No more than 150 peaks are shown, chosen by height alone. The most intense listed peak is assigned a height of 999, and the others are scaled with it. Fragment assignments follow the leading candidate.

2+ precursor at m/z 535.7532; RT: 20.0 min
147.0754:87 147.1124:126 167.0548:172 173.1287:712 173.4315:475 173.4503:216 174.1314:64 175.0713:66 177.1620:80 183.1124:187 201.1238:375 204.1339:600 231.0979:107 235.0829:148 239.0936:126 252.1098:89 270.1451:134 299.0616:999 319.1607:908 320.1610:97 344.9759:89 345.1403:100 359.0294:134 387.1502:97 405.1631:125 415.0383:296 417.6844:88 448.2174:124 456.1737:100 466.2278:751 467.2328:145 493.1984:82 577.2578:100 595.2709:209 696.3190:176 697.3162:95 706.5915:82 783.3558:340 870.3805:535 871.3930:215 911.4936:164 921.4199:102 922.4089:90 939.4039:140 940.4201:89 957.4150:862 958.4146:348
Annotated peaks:
147.11	y1+ +K
204.13	y2+ +G
319.16	y3+ +N[Deamidated]
466.23	y4+ +F
595.27	y5+ +E
696.32	y6+ +T
783.36	y7+ +S
870.38	y8+ +S
957.42	y9+ +S
201.12	b2+ +IS
448.22	y4-H2O+
577.26	y5-H2O+
939.40	y9-H2O+
183.11	b2-H2O+
270.15	b3-H2O+
173.13	a2+
147.08	int. SS-CO
175.07	int. SS
231.10	int. TE
405.16	int. SSTE
174.13	a2+ isotope
320.16	y3+ isotope
467.23	y4+ isotope
697.32	y6+ isotope
958.41	y9+ isotope
Candidates:
1) ISSSTEFN[Deamidated]GK - secure
Modifications: deamidation on N8 | Molecular formula: C45H71N11O19 | Calculated mass: 1069.4928 Da | Precursor mass error: -0.9 ppm | Intensity explained: 65% | Bonds covered: 9 of 9 | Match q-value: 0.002 | Taxon: Clostridioides difficile | Observed mass: 1069.492 Da

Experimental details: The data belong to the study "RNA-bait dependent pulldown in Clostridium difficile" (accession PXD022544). Origin (species): Clostridioides difficile 630. Recorded for this sample: strain: 630; material: cell lysate; extract: RNA-bait pull-down eluate (streptavidin beads). Enzyme used for proteolysis: trypsin. How were the spectra acquired? On Orbitrap Fusion, using HCD.